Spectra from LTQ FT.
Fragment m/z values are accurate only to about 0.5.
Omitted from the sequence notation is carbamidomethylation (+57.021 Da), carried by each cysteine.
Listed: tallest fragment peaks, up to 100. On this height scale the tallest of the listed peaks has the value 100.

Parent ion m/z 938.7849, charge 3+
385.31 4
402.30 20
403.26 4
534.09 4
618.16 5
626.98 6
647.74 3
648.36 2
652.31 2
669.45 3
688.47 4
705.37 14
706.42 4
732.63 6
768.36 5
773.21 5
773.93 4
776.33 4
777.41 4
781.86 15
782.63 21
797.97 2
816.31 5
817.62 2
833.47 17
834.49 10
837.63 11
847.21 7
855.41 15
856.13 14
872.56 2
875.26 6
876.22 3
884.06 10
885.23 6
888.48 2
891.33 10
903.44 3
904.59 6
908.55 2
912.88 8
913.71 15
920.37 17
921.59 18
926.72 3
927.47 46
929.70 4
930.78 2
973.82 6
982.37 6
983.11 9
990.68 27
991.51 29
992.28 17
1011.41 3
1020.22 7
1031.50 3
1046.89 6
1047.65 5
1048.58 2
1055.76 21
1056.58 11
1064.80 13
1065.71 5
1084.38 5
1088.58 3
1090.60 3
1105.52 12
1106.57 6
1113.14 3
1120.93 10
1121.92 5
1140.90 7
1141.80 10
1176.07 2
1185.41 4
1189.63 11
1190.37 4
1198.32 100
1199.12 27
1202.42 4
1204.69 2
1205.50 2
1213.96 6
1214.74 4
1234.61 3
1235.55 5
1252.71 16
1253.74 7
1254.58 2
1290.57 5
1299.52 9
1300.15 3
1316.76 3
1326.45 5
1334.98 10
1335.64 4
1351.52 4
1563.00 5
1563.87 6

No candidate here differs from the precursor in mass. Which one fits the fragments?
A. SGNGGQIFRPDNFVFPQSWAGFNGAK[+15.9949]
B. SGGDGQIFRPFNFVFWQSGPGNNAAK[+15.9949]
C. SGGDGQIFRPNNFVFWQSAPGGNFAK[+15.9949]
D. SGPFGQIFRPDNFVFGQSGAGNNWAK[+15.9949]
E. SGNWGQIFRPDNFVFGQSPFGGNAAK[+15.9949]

D.

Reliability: 0.99
Peak labels: {"y5": 648.36, "y6": 705.37, "y7": 776.33, "y8": 833.47, "y9": 920.37, "y11": 1105.52, "y12": 1252.71, "y19++": 1064.80, "y20++": 1120.93, "b9": 990.68, "b12": 1316.76, "b14++": 781.86, "b16++": 884.06, "b19++": 1020.22, "b23++": 1198.32, "y3-H2O": 402.30, "y12-H2O": 1234.61, "b7-H2O": 669.45, "b15++ or y16-H2O++": 855.41, "b20++ or y19-H2O++": 1055.76, "y6 M+1": 706.42, "y11 M+1": 1106.57, "y12 M+1": 1253.74}